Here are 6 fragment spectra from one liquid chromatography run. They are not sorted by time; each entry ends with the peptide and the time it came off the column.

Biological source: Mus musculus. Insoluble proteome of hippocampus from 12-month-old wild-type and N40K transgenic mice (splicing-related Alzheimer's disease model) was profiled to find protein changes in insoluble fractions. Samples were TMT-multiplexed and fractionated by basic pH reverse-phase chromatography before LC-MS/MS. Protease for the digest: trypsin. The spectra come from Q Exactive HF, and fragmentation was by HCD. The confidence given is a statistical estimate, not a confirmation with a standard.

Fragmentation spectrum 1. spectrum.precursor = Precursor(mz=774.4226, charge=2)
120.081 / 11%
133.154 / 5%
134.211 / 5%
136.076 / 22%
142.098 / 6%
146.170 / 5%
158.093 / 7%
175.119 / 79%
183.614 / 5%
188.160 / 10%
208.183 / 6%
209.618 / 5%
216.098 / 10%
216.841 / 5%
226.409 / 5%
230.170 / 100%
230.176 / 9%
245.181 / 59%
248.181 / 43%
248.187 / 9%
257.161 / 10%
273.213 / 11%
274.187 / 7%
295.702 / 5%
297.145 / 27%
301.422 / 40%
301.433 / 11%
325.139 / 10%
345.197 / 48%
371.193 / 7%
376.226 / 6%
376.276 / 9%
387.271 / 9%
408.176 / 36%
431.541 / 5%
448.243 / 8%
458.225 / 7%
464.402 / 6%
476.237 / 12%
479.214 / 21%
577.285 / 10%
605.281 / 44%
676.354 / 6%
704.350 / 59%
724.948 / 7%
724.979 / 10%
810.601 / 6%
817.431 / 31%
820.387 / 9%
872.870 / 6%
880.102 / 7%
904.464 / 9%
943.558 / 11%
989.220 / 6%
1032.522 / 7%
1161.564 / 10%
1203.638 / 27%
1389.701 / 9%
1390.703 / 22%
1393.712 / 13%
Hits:
1) [TMT6plex]-DMEVLSQEIVR	near certain
Matched peaks:
m/z 158.093: y1-NH3
m/z 175.119: y1
m/z 230.170: tag ion
m/z 257.161: y2-NH3
m/z 274.187: y2
m/z 345.197: b1
m/z 371.193: int. QEI
m/z 387.271: y3
m/z 448.243: a2
m/z 458.225: b2-H2O
m/z 476.237: b2
m/z 577.285: a3
m/z 605.281: b3
m/z 676.354: a4
m/z 704.350: b4
m/z 817.431: b5
m/z 904.464: b6
m/z 943.558: y8
m/z 1032.522: b7
m/z 1161.564: b8
m/z 1203.638: y10
tR = 66.8 min

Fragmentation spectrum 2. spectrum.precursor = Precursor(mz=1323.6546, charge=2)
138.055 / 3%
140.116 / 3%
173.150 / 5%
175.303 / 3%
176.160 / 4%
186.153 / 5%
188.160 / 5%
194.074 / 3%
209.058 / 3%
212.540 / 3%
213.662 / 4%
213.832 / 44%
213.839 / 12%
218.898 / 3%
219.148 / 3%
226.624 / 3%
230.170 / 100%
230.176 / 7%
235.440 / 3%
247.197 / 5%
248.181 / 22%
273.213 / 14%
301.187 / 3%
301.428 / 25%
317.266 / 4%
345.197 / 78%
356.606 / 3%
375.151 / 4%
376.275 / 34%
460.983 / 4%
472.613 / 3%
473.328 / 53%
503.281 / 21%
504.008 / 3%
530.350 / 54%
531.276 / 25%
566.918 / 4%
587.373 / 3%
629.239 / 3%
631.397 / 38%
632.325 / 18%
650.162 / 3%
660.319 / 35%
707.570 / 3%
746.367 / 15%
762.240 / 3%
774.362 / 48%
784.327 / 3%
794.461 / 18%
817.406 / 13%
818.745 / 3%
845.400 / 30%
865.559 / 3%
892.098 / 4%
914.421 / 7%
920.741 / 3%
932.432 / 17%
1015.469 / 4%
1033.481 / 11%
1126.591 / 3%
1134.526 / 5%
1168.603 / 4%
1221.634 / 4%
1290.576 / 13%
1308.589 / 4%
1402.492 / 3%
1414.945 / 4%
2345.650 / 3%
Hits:
1) [TMT6plex]-DWENASTTSSVASGTEYTGPK[TMT6plex]	near certain
Matched peaks:
m/z 230.170: tag ion
m/z 345.197: b1
m/z 375.151: int. SGTE
m/z 376.275: y1
m/z 473.328: y2
m/z 503.281: a2
m/z 530.350: y3
m/z 531.276: b2
m/z 631.397: y4
m/z 632.325: a3
m/z 660.319: b3
m/z 746.367: a4
m/z 774.362: b4
m/z 794.461: y5
m/z 817.406: a5
m/z 845.400: b5
m/z 914.421: b6-H2O
m/z 932.432: b6
m/z 1015.469: b7-H2O
m/z 1033.481: b7
m/z 1134.526: b8
m/z 1168.603: y9
m/z 1221.634: y10-H2O
m/z 1290.576: b10-H2O
m/z 1308.589: b10
tR = 49.4 min

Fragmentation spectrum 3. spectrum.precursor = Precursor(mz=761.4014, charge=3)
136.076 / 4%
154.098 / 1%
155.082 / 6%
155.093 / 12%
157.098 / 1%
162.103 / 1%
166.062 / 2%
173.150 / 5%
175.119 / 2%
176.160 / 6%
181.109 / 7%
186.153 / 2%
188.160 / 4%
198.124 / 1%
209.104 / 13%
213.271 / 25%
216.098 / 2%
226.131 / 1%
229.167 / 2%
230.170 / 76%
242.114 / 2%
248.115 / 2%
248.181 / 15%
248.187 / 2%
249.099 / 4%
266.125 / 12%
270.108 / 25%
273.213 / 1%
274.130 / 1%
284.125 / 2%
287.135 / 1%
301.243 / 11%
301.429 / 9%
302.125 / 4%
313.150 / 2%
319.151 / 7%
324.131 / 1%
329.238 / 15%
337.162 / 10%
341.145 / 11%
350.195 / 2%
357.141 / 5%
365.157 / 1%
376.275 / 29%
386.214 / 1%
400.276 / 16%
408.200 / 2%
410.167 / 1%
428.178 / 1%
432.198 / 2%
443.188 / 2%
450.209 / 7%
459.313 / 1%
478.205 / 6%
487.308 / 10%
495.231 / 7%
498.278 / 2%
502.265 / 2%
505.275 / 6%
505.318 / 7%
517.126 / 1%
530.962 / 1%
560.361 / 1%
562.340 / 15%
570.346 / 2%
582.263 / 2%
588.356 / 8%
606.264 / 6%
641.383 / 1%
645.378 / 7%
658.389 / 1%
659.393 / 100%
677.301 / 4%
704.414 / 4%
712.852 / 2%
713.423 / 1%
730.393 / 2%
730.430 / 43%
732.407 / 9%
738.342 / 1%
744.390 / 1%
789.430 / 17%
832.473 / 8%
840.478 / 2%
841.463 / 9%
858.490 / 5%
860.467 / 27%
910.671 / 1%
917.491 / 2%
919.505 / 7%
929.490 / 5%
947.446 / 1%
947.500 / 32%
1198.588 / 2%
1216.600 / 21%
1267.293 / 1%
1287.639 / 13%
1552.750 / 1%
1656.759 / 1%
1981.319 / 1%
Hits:
1) [TMT6plex]-VASTGSGASPGDAHQAPGEK[TMT6plex]	near certain
Matched peaks:
m/z 155.082: int. PG
m/z 181.109: int. AH-CO
m/z 209.104: int. AH
m/z 216.098: int. SGA
m/z 230.170: tag ion
m/z 242.114: int. SPG
m/z 266.125: int. HQ
m/z 270.108: int. PGD
m/z 284.125: int. PGE
m/z 301.243: a1
m/z 313.150: int. GASP
m/z 324.131: int. DAH
m/z 329.238: b1
m/z 337.162: int. AHQ
m/z 341.145: int. PGDA
m/z 357.141: int. SPGD
m/z 376.275: y1
m/z 400.276: b2
m/z 408.200: int. AHQA
m/z 459.313: a3
m/z 478.205: int. PGDAH
m/z 487.308: b3
m/z 498.278: y7²⁺
m/z 505.318: y2
m/z 560.361: a4
m/z 562.340: y3
m/z 570.346: b4-H2O
m/z 588.356: b4
m/z 606.264: int. PGDAHQ
m/z 641.383: y4-H2O
m/z 645.378: b5
m/z 659.393: y4
m/z 704.414: a6
m/z 712.852: b14²⁺
m/z 730.430: y5
m/z 732.407: b6
m/z 789.430: b7
m/z 832.473: a8
m/z 840.478: y6-H2O
m/z 841.463: y6-NH3
m/z 858.490: y6
m/z 860.467: b8
m/z 919.505: a9
m/z 929.490: b9-H2O
m/z 947.500: b9
m/z 1198.588: b12-H2O
m/z 1216.600: b12
m/z 1287.639: b13
m/z 1552.750: b15
tR = 24.3 min

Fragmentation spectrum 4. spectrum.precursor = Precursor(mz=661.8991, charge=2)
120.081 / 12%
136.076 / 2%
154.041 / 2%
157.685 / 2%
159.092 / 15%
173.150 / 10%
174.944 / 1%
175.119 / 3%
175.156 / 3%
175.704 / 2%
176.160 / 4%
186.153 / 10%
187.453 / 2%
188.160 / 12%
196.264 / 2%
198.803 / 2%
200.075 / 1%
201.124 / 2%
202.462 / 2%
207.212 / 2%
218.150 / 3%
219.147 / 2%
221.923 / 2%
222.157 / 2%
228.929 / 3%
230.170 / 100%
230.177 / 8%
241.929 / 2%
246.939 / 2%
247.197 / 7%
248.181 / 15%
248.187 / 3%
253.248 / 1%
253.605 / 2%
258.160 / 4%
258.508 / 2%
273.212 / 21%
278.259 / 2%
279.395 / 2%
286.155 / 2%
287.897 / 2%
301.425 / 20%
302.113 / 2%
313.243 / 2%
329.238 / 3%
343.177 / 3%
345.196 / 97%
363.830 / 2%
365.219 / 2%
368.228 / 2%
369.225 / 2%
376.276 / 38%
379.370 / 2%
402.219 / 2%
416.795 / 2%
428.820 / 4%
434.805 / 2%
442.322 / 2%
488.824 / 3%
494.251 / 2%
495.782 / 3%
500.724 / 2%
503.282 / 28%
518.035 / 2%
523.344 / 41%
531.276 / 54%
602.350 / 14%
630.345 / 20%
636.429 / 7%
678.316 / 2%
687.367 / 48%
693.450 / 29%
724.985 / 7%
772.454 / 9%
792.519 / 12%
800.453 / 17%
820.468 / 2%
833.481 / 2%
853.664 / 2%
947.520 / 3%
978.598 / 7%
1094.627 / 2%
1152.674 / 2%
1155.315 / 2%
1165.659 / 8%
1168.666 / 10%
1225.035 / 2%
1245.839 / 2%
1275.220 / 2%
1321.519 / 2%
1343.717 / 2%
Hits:
1) [TMT6plex]-DWVGIFK[TMT6plex]	near certain
Matched peaks:
m/z 120.081: immonium F
m/z 159.092: immonium W
m/z 230.170: tag ion
m/z 258.160: int. WV-CO
m/z 286.155: int. WV
m/z 343.177: int. WVG
m/z 345.196: b1
m/z 376.276: y1
m/z 503.282: a2
m/z 523.344: y2
m/z 531.276: b2
m/z 602.350: a3
m/z 630.345: b3
m/z 636.429: y3
m/z 687.367: b4
m/z 693.450: y4
m/z 772.454: a5
m/z 792.519: y5
m/z 800.453: b5
m/z 947.520: b6
m/z 978.598: y6
tR = 86.4 min

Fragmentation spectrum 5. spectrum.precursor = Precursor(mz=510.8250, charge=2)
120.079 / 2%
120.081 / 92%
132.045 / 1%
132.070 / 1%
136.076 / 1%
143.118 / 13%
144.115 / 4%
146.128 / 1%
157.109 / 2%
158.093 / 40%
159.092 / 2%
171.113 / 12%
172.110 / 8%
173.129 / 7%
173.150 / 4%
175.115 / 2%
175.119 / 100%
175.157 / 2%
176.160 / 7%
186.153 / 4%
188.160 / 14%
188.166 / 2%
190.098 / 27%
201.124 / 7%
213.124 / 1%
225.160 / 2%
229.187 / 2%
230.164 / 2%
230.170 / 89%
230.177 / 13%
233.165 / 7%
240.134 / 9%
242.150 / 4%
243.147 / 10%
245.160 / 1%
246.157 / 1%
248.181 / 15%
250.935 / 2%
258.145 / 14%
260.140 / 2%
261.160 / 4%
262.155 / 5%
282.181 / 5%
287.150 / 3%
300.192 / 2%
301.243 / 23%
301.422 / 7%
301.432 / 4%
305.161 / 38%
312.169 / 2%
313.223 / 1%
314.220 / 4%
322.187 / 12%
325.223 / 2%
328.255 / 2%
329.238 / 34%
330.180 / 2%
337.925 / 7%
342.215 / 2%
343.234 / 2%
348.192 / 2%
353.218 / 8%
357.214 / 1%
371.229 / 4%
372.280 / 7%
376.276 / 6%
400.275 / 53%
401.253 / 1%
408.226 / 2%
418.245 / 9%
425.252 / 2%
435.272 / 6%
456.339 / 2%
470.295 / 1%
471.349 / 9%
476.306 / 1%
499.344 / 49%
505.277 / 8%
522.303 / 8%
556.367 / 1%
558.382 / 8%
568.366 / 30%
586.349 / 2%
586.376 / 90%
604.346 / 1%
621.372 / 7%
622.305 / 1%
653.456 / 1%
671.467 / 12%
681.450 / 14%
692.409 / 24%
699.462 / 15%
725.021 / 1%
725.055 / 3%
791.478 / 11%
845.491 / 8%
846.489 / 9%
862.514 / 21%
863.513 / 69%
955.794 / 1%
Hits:
1) [TMT6plex]-VAVSLFR	near certain
Matched peaks:
m/z 120.081: immonium F
m/z 143.118: int. AV-CO
m/z 157.109: y1-H2O
m/z 158.093: y1-NH3
m/z 171.113: int. AV
m/z 173.129: int. SL-CO
m/z 175.119: y1
m/z 201.124: int. SL
m/z 230.170: tag ion
m/z 233.165: int. LF-CO
m/z 240.134: int. AVS-H2O
m/z 258.145: int. AVS
m/z 261.160: int. LF
m/z 282.181: int. VSL-H2O
m/z 300.192: int. VSL
m/z 301.243: a1
m/z 305.161: y2-NH3
m/z 322.187: y2
m/z 329.238: b1
m/z 330.180: int. SLF-H2O
m/z 348.192: int. SLF
m/z 371.229: int. AVSL
m/z 372.280: a2
m/z 400.275: b2
m/z 418.245: y3-NH3
m/z 435.272: y3
m/z 471.349: a3
m/z 499.344: b3
m/z 505.277: y4-NH3
m/z 522.303: y4
m/z 558.382: a4
m/z 568.366: b4-H2O
m/z 586.376: b4
m/z 604.346: y5-NH3
m/z 621.372: y5
m/z 671.467: a5
m/z 681.450: b5-H2O
m/z 692.409: y6
m/z 699.462: b5
tR = 59.7 min

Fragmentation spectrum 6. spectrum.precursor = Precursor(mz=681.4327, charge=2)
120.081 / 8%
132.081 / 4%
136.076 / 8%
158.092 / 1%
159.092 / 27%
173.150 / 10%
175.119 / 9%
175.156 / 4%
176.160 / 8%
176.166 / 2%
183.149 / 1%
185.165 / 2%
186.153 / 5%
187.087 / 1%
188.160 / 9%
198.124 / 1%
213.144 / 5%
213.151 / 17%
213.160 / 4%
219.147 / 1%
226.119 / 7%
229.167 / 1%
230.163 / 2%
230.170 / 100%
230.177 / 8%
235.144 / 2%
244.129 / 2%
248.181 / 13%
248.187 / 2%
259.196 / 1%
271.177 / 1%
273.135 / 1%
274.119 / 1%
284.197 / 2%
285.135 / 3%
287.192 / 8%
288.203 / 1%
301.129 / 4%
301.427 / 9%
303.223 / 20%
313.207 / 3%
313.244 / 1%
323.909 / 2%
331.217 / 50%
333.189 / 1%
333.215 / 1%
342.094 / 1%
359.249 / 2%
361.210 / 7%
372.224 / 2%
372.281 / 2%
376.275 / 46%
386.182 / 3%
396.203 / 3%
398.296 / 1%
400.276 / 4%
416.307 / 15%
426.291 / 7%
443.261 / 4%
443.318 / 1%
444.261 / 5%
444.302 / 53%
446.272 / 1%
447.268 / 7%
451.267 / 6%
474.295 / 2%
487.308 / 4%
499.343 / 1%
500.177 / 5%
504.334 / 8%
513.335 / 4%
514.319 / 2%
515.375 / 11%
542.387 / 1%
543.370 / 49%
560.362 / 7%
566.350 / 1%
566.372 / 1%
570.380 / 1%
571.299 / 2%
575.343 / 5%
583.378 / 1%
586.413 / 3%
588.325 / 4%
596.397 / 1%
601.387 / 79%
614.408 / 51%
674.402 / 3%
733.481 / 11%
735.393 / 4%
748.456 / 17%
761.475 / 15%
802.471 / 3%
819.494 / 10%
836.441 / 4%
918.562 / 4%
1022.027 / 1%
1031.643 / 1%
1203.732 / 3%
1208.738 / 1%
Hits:
1) [TMT6plex]-TLVAFPQK[TMT6plex]	near certain
Matched peaks:
m/z 120.081: immonium F
m/z 185.165: int. LV-CO
m/z 198.124: int. PQ-CO
m/z 213.160: int. LV
m/z 226.119: int. PQ
m/z 230.170: tag ion
m/z 284.197: int. LVA
m/z 303.223: a1
m/z 331.217: b1
m/z 359.249: y1-NH3
m/z 376.275: y1
m/z 416.307: a2
m/z 426.291: b2-H2O
m/z 444.302: b2
m/z 451.267: y6-NH3²⁺
m/z 487.308: y2-NH3
m/z 504.334: y2
m/z 515.375: a3
m/z 543.370: b3
m/z 583.378: y3-H2O
m/z 586.413: a4
m/z 596.397: b4-H2O
m/z 601.387: y3
m/z 614.408: b4
m/z 733.481: a5
m/z 748.456: y4
m/z 761.475: b5
m/z 802.471: y5-NH3
m/z 819.494: y5
m/z 918.562: y6
m/z 1031.643: y7
tR = 61.5 min